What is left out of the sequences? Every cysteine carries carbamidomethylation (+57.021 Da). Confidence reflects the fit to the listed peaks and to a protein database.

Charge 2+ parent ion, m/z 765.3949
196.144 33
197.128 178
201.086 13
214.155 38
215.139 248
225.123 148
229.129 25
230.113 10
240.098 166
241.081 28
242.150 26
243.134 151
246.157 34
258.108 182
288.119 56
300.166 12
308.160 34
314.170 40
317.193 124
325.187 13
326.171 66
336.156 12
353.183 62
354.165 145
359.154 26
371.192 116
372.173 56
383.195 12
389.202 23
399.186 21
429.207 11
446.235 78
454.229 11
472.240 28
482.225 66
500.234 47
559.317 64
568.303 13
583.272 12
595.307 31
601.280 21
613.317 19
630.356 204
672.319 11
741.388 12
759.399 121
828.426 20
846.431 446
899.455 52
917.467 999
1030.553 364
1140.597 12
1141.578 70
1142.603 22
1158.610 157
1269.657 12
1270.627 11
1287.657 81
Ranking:
1) ELEQIASEALEAAR | 0.99
Modified residues: none | Molecular formula: C64H108N18O25 | Theoretical neutral mass: 1528.7733 Da | Mass error: +1.3 ppm | Explained intensity: 90% | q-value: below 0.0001 | Protein: Putative 60S ribosomal protein L10 (LMXM_04_0750, E9AK58) | Organism: Leishmania mexicana | Measured neutral mass: 1528.775 Da | Order not fixed by the main ion series: E1-L2, A13-R14
Peaks accounted for:
internal EA 201.086
internal QI-CO 214.155
a2 215.139
b2-H2O 225.123
y2-NH3 229.129
internal EQ-CO 230.113
internal EQ-H2O 240.098
internal QI 242.150
b2 243.134
y2 246.157
internal EQ 258.108
internal ASE 288.119
y3-NH3 300.166
internal EAL 314.170
y3 317.193
internal LEQ-H2O 353.183
b3-H2O 354.165
internal ASEA 359.154
internal LEQ 371.192
b3 372.173
y4-NH3 429.207
y4 446.235
a4 472.240
b4-H2O 482.225
b4 500.234
y5 559.317
b5-H2O 595.307
b5 613.317
y6 630.356
y7-H2O 741.388
y7 759.399
y8-H2O 828.426
y8 846.431
y9-H2O 899.455
y9 917.467
y10 1030.553
y11-H2O 1140.597
y11-NH3 1141.578
y11 1158.610
y12-NH3 1270.627
y12 1287.657

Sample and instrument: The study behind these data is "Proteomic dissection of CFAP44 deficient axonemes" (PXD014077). The sample derives from Leishmania mexicana MHOM/GT/2001/U1103. The protein sample was treated with trypsin for digestion. The measurements used Q Exactive as the mass spectrometer and HCD for fragmentation.